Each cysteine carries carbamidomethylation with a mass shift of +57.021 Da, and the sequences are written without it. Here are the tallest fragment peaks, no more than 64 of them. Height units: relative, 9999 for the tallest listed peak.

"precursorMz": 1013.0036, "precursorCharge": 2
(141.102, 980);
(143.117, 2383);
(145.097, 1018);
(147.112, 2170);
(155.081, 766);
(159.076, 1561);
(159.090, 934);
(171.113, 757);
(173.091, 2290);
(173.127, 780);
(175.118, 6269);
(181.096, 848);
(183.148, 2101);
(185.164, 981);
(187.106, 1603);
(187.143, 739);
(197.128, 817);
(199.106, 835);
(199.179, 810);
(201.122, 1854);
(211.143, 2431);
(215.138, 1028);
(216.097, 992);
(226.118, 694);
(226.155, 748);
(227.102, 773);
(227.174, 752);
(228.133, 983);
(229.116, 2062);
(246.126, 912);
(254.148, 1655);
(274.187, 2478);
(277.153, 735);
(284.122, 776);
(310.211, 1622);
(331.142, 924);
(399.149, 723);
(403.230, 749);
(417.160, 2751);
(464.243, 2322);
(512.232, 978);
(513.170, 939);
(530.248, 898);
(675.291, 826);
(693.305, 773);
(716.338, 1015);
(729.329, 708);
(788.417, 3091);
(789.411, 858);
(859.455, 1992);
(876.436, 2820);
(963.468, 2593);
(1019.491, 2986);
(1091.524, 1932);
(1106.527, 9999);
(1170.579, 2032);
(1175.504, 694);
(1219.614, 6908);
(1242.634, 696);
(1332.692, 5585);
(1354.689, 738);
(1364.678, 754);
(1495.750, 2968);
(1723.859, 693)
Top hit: TAEDLYLLSCAGNTIEVR
Confidence: very high
Formula: C86H141N23O31S; Calculated monoisotopic mass: 2023.9885 Da; Precursor mass error: +2.1 ppm; Backbone bonds with an ion: 13 of 17; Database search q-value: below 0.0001; Neutral mass: 2023.993 Da
Fragment ions:
175.118 y1
274.187 y2
403.230 y3
788.417 y7
859.455 y8
1019.491 y9
1106.527 y10
1219.614 y11
1332.692 y12
1495.750 y13
1723.859 y15
173.091 b2
417.160 b4
530.248 b5
693.305 b6
155.081 b2-H2O
284.122 b3-H2O
399.149 b4-H2O
512.232 b5-H2O
675.291 b6-H2O
145.097 a2
173.127 int(LS-CO)
187.143 int(TI-CO)
197.128 int(TI-H2O)
199.179 int(LL-CO)
201.122 int(LS)
215.138 int(TI)
216.097 int(NT)
227.174 int(LL)
229.116 int(DL)
277.153 int(LY)

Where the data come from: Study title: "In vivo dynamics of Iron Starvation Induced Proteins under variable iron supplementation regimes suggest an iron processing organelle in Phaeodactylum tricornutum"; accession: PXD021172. Source organism: Phaeodactylum tricornutum. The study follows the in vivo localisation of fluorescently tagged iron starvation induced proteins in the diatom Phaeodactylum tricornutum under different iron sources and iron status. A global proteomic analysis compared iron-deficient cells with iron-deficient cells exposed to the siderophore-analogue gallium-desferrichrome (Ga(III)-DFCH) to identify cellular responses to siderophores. Conditions of this sample: material: cells. Peptides were produced with trypsin as the protease. The instrument was Q Exactive Plus.